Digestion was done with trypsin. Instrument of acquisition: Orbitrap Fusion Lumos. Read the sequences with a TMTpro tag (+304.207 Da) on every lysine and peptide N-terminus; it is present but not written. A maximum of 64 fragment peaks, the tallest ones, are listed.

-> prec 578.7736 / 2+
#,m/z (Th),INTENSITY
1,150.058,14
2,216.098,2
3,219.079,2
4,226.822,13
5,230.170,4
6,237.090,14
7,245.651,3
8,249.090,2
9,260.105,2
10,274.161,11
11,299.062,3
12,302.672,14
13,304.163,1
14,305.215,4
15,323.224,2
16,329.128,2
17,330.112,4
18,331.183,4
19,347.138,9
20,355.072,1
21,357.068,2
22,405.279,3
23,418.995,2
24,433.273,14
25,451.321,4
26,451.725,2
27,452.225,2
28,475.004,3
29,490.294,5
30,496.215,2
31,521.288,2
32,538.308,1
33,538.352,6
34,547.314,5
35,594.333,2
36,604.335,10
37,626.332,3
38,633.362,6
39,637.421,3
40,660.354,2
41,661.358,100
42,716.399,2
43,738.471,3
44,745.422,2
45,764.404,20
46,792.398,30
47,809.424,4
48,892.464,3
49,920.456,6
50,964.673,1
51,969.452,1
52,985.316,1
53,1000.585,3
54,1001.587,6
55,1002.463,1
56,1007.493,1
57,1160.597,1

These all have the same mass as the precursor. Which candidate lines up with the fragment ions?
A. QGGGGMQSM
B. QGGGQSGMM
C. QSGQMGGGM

A, sequence QGGGGMQSM.

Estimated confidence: secure
Peak assignments:
150.058,y1
216.098,int QS
219.079,y2-H2O
237.090,y2
260.105,int MQ
305.215,tag ion
347.138,y3-H2O
405.279,a1
433.273,b1
490.294,b2
547.314,b3
604.335,b4
633.362,a5
661.358,b5
764.404,a6
792.398,b6
892.464,a7
920.456,b7
1007.493,b8